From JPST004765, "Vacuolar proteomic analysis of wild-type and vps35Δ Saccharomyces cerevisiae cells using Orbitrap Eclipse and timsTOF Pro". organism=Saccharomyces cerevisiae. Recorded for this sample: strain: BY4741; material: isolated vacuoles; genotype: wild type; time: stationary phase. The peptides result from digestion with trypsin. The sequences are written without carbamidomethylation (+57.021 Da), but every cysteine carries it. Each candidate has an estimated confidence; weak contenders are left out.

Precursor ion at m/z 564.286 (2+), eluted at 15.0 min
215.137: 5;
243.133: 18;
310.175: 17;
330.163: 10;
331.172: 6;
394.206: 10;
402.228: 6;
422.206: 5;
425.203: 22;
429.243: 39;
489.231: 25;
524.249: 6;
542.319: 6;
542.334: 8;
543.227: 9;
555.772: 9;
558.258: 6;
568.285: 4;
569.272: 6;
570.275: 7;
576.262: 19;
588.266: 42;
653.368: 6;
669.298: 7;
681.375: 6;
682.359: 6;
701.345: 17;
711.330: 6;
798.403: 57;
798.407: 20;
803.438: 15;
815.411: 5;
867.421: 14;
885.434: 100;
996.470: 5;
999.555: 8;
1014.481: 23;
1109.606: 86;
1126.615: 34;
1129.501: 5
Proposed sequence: LESPLYDYK
Confidence: 0.99
Other contenders: none in contention
Matched intensity: 52%; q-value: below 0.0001; Protein match: Triacylglycerol lipase 4 (TGL4, P36165); Protein's organism: Saccharomyces cerevisiae; Measured neutral mass: 1126.557 Da
What each peak is:
| m/z | ion |
|---|---|
| 885.43 | y7 |
| 798.40 | y6 |
| 588.27 | y4 |
| 489.23 | internal-PLYD |
| 1014.48 | y8 |
| 425.20 | y3 |
| 243.13 | b2 |
| 701.35 | y5 |
| 310.18 | y2 |
| 867.42 | y7-H2O |
| 330.16 | b3 |
| 555.77 | parent-NH3^2+ |
| 996.47 | y8-H2O |
| 215.14 | a2 |